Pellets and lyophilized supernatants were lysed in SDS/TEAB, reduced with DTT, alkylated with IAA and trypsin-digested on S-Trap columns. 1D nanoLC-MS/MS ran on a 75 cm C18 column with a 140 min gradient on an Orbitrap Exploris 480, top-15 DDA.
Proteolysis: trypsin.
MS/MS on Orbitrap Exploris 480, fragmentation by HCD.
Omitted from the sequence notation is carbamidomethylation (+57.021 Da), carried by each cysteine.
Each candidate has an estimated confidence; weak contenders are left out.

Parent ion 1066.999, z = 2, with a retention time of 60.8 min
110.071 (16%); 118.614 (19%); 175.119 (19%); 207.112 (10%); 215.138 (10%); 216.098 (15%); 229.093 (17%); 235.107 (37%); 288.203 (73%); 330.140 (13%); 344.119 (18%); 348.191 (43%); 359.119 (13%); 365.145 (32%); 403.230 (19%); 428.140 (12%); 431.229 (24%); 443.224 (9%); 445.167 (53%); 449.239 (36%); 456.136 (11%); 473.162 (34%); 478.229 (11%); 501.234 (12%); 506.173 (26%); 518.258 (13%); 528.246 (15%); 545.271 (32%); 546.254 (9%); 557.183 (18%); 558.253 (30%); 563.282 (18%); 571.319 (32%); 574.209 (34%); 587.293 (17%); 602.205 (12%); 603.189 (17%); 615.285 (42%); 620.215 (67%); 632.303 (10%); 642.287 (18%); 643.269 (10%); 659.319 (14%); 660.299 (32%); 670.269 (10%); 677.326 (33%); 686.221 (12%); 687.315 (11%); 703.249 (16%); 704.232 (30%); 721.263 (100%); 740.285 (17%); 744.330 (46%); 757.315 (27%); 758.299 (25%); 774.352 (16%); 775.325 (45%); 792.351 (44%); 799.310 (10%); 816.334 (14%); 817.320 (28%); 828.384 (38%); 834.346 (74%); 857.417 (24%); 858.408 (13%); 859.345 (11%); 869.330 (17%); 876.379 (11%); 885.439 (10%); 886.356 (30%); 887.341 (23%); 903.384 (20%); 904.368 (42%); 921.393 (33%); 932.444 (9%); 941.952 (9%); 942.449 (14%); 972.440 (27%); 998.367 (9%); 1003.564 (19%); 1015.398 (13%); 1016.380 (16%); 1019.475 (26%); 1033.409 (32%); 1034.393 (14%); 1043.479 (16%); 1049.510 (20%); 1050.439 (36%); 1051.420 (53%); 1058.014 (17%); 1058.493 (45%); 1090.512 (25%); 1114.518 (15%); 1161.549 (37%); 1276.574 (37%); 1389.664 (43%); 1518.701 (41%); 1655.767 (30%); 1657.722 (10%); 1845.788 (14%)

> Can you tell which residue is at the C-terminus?
That is arginine (R).

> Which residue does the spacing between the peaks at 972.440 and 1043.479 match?
Gap 71.039: alanine (A), residue mass 71.037.

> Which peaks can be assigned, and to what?
y1 +R = 175.12 | y2 +I = 288.20 | y3 +D = 403.23 | y4 +D = 518.26 | y8 = 932.44 | y9 +S = 1019.48 | y10 +A = 1090.51 | y11 +A = 1161.55 | y12 +D = 1276.57 | y13 +L = 1389.66 | y14 +E = 1518.70 | y15 +H = 1655.77 | y15²⁺ = 828.38 | y17²⁺ +NI = 941.95 | b3 +SYN = 365.15 | b4 +I = 478.23 | b5 +H = 615.29 | b6 +E = 744.33 | b7 +L = 857.42 | b8 +D = 972.44 | b9 +A = 1043.48 | b10 +A = 1114.52 | b17 = 1845.79 | y4-NH3 = 501.23 | a5 = 587.29 | imm H = 110.07 | y17²⁺ iso1 = 942.45

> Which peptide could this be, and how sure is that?
SYNIHELDAASNNSVDDIR - almost certain, 99%

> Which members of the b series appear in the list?
b3, b4, b5, b6, b7, b8, b9, b10 and b17.

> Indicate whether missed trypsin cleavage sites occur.
Missed sites: 0.